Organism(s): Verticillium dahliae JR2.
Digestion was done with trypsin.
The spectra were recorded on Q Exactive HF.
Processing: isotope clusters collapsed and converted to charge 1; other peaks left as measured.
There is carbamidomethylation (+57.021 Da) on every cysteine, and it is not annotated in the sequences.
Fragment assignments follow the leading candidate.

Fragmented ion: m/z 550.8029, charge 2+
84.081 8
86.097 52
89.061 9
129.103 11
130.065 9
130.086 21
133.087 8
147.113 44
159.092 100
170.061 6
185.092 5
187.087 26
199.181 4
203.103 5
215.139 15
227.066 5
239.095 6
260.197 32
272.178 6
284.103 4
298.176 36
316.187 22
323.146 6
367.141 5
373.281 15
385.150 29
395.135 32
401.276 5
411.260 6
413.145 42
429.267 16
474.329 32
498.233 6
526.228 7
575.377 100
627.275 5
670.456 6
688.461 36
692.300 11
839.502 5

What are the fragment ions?
y1 147.113
y2 260.197
y3 373.281
y4 474.329
y5 575.377
y6 688.461
b2 227.066
b3 413.145
b4 526.228
b5 627.275
y1-H2O 129.103
y1-NH3 130.086
y6-H2O 670.456
b3-H2O 395.135
a3 385.150
a4 498.233
internal TT-H2O 185.092
internal TT 203.103
internal LT 215.139
internal LTT-H2O 298.176
internal LTT 316.187
imm K-NH3 84.081
imm L/I 86.097
imm W 159.092

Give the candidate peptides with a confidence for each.
(pyro)-QDWLTTLIK (99%)

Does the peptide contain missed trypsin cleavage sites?
None.

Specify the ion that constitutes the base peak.
Assignment for m/z 575.377: y5, i.e. the last 5 residues (TTLIK), charge 1+.

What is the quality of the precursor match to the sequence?
The m/z should be 550.8030 in theory, so the error is -0.1 ppm.